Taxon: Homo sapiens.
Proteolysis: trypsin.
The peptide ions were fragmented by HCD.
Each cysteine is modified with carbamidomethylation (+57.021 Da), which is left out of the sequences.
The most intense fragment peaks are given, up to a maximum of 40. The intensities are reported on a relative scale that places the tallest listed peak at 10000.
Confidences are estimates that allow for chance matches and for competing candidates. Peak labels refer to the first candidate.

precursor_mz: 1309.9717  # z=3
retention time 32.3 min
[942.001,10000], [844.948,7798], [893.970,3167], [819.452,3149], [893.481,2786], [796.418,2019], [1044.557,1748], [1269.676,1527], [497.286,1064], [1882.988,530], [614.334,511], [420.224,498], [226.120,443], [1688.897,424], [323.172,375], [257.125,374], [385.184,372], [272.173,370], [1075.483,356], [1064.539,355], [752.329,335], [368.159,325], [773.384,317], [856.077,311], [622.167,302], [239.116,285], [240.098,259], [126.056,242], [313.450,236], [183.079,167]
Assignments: 942.001 -> y17^2, 844.948 -> y15^2, 819.452 -> y7, 893.481 -> y16^2, 796.418 -> y14^2, 1044.557 -> y9, 1269.676 -> y11, 497.286 -> y4, 1882.988 -> y17, 614.334 -> PPPPPQ internal, 420.224 -> QPPP internal, 226.120 -> QP internal, 1688.897 -> y15, 323.172 -> QPP internal, 257.125 -> QQ internal, 385.184 -> QQQ internal, 272.173 -> y2
Proposed peptide: M(+15.99)TPSGFQQQQQQQQQQQPPPPPQPQPQPPQPQPR
ID confidence: very likely
Modified residues: oxidation on M1
Monoisotopic mass: 3926.8871 Da
Precursor error: +1.6 ppm
Backbone bonds with an ion: 9 of 33
From protein: Myocyte-specific enhancer factor 2A (MEF2A, Q02078)
Location: 414-447
Species: Homo sapiens
Measured neutral mass: 3926.893 Da